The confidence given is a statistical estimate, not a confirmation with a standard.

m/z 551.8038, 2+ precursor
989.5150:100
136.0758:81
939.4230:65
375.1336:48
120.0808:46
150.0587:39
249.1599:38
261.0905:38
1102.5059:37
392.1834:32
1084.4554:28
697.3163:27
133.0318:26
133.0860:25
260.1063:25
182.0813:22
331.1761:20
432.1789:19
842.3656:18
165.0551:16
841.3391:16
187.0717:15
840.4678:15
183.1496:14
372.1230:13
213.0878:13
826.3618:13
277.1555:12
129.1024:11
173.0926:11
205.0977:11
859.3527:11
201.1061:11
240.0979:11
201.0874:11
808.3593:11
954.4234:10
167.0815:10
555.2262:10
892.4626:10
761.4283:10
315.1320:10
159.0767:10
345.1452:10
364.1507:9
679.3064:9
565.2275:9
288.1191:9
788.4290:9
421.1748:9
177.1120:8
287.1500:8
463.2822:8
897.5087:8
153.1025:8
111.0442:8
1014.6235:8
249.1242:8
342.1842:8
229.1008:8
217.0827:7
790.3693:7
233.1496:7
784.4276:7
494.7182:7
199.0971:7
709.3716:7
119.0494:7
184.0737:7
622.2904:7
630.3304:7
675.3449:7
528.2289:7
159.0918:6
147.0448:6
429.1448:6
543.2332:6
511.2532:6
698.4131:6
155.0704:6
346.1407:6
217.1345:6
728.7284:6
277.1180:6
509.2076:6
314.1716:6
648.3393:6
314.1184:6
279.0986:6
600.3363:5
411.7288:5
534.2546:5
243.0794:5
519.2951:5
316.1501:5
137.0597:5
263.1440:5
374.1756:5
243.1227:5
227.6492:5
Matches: {"LPMLEKQLM": "near certain, 99%"}
Theoretical neutral mass: 1101.5926 Da
Precursor error: +0.4 ppm
Protein: Nucleolar protein 6 (NOL6, Q9H6R4)
Location: 981-989
Species: Homo sapiens
Neutral mass: 1101.593 Da
Residues whose order the peaks leave open: K6-Q7
Peak identities: y1+ = 150.0587, y2+ = 263.1440, y4+ = 519.2951, y5+ = 648.3393, y6+ = 761.4283, y7+ = 892.4626, y8+ = 989.5150, b3+ = 342.1842, b7+ = 840.4678, y3-NH3+ = 374.1756, y5-H2O+ = 630.3304, b7-H2O++ = 411.7288, a2+ = 183.1496

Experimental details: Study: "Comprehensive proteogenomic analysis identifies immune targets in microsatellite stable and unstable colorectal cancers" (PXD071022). The origin of the sample is Homo sapiens. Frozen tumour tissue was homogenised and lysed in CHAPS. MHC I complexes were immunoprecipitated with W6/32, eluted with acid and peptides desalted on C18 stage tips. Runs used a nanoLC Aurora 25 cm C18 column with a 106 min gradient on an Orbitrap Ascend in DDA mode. Conditions of this sample: material: primary tumor tissue (rectum); clinical group: rectum adenocarcinoma; extract: HLA class I peptides (W6/32 immunoprecipitation). The peptides under study were measured in the absence of a protease digestion step. Tandem mass spectra were obtained on Orbitrap Ascend.